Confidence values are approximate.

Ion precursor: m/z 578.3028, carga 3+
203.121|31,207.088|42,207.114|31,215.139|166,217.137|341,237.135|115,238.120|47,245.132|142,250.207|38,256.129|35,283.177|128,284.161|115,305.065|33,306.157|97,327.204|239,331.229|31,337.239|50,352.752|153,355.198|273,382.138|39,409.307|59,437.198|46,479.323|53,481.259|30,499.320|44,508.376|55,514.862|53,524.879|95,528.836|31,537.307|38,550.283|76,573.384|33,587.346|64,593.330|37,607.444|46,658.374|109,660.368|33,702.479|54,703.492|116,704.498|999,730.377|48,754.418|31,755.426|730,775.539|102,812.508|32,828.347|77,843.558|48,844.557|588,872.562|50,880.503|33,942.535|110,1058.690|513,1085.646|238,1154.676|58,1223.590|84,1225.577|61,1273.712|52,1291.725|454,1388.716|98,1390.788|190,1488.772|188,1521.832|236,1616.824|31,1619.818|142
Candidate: IMVHS[Phospho]PTK[Label:2H(4)]PASYSVK[Label:2H(4)]
ID confidence: very high, 99%
PTMs: phosphorylation on S5, a SILAC label on K8 and a SILAC label on K15
Molecular formula: C74H114[2H]8N19O24PS
Mass error: -0.3 ppm
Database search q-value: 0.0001
From protein: Deubiquitinase MYSM1 (MYSM1, Q5VVJ2)
Protein's organism: Homo sapiens
Order not fixed by the main ion series: V3-H4, P6-K8, A10-Y12, V14-K15
Fragment matches: 250.21 [y2]; 337.24 [y3]; 658.37 [y6]; 755.43 [y7]; 1085.65 [y10]; 1488.77 [y13]; 1619.82 [y14]; 245.13 [b2]; 481.26 [b4]; 1154.68 [y11-H3PO4]; 1291.73 [y12-H3PO4]; 1390.79 [y13-H3PO4]; 1521.83 [y14-H3PO4]; 550.28 [b5-H3PO4]; 828.35 [b7-H2O]; 880.50 [b8-H3PO4]; 217.14 [a2]; 238.12 [PAS-H2O internal]; 256.13 [PAS internal]; 331.23 [PTK[Label:2H(4)] internal]; 499.32 [PTK[Label:2H(4)]PA internal]

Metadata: The biological source of the sample is Homo sapiens. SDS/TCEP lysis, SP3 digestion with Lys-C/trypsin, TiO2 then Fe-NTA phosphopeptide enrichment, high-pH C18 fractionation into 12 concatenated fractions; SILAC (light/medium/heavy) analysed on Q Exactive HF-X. Digestion of the proteins employed trypsin. The spectra were recorded on Q Exactive HF-X. Processing: isotope clusters collapsed and converted to charge 1; other peaks left as measured.